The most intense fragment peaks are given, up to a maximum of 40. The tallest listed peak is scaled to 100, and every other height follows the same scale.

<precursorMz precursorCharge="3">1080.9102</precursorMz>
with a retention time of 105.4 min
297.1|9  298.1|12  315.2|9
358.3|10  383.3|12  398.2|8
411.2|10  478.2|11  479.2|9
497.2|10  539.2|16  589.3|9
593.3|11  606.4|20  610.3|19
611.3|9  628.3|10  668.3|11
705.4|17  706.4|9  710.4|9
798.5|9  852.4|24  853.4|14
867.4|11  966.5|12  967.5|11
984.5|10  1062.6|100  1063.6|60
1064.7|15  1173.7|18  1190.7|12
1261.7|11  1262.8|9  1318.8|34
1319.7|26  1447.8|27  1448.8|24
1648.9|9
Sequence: LNSLTVVAGEPAELQASIEGAQPIFVQW(+31.99)LK
Probability correct: 0.40
Close rivals: anything else [0.60]
Peak assignments:
- 297.1: b3-H2O+
- 298.1: b3-NH3+
- 315.2: b3+
- 411.2: b4-NH3+
- 478.2: y3+
- 589.3: y4-NH3+
- 606.4: y4+
- 610.3: b6-H2O+
- 611.3: b6-H2O+ iso1
- 628.3: b6+
- 705.4: y5+
- 706.4: y5+ iso1
- 710.4: b7-NH3+
- 798.5: b8+
- 852.4: y6+
- 853.4: y6+ iso1
- 966.5: b10-H2O+
- 984.5: b10+
- 1062.6: y8+
- 1063.6: y8+ iso1
- 1173.7: y9-NH3+
- 1190.7: y9+
- 1261.7: y10+
- 1262.8: y10+ iso1
- 1318.8: y11+
- 1319.7: y11+ iso1
- 1447.8: y12+
- 1448.8: y12+ iso1

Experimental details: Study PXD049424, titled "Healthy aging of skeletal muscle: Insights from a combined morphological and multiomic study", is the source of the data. The biological source of the sample is Homo sapiens. The sample: material: skeletal muscle biopsy; clinical group: healthy (no neuromuscular disorder); extract: whole tissue protein lysate, tryptic digest. Digestion enzyme: trypsin. Measured on Orbitrap Fusion Lumos (HCD). Fragment masses are of low resolution, good to about 0.5 m/z.